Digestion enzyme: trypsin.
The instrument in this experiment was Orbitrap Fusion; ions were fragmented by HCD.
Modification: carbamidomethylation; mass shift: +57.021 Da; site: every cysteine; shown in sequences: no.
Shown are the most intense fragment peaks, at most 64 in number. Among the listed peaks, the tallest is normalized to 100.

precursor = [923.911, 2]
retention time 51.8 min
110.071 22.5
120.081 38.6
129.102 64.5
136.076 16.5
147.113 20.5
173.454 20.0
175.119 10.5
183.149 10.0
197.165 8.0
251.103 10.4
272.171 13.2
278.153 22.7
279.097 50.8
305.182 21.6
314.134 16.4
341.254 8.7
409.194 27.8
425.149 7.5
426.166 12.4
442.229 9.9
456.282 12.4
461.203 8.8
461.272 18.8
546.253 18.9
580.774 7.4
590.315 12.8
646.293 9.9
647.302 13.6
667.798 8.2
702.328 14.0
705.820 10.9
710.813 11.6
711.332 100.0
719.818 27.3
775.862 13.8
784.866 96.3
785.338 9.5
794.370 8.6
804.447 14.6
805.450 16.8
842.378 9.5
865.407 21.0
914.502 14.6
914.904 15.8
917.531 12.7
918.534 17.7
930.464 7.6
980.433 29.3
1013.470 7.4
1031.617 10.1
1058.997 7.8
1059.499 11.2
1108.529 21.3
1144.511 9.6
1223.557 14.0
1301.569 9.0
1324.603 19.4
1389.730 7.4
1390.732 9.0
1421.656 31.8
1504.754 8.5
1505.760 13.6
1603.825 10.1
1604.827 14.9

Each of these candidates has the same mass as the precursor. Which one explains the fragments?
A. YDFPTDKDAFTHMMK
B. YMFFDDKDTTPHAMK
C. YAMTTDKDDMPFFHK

A fits best.

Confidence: high
Fragment assignments:
| m/z | ion |
|---|---|
| 110.071 | immonium H |
| 120.081 | immonium F |
| 129.102 | y1-H2O |
| 136.076 | immonium Y |
| 147.113 | y1 |
| 251.103 | a2 |
| 278.153 | y2 |
| 279.097 | b2 |
| 314.134 | internal PTD |
| 409.194 | y3 |
| 426.166 | b3 |
| 442.229 | internal PTDK |
| 461.203 | internal DFPT |
| 546.253 | y4 |
| 647.302 | y5 |
| 702.328 | y12-H2O++ |
| 710.813 | b12-H2O++ |
| 711.332 | y12++ |
| 719.818 | b12++ |
| 775.862 | y13-H2O++ |
| 784.866 | y13++ |
| 785.338 | b13++ |
| 794.370 | y6 |
| 842.378 | y14++ |
| 865.407 | y7 |
| 914.904 | prec-H2O++ |
| 980.433 | y8 |
| 1108.529 | y9 |
| 1223.557 | y10 |
| 1301.569 | b11 |
| 1324.603 | y11 |
| 1421.656 | y12 |
Probably co-isolated: KIVDNDEIITIEGVGTK [z=2] - y3 305.182, b3 341.254, b4 456.282, y5 461.272, y6 590.315, y8 804.447, y9 917.531